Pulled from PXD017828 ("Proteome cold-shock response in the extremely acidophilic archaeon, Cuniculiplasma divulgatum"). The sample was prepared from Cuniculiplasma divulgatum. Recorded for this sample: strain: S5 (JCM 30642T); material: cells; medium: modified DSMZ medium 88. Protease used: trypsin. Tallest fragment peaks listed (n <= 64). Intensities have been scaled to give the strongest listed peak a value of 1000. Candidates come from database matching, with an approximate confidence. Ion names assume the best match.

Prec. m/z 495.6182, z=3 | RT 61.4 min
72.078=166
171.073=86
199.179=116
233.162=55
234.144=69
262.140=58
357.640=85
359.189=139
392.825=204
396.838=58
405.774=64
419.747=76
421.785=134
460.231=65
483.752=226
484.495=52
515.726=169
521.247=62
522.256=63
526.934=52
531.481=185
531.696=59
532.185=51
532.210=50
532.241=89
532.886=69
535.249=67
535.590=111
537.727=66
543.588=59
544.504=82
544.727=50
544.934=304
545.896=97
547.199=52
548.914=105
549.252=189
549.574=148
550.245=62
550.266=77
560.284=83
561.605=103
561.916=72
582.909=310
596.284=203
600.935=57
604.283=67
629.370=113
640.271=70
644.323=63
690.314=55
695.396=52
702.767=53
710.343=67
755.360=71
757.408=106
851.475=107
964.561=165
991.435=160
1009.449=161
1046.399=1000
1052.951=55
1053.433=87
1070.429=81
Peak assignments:
- y5, 629.370
- b6, 644.323
- b7, 757.408
Hits:
1. KDASEILVNIINR - 90%
Mods: none | Precursor error: -2.1 ppm | Intensity explained: 4% | Backbone bonds with an ion: 3 of 12 | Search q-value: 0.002 | Protein: Transcription termination factor FttA (fttA, A0A1N5UWI3) | Protein positions: 395-407 | Taxon: Cuniculiplasma divulgatum | Neutral mass: 1483.833 Da | Order not shown by the fragments: K1-I6, N9-R13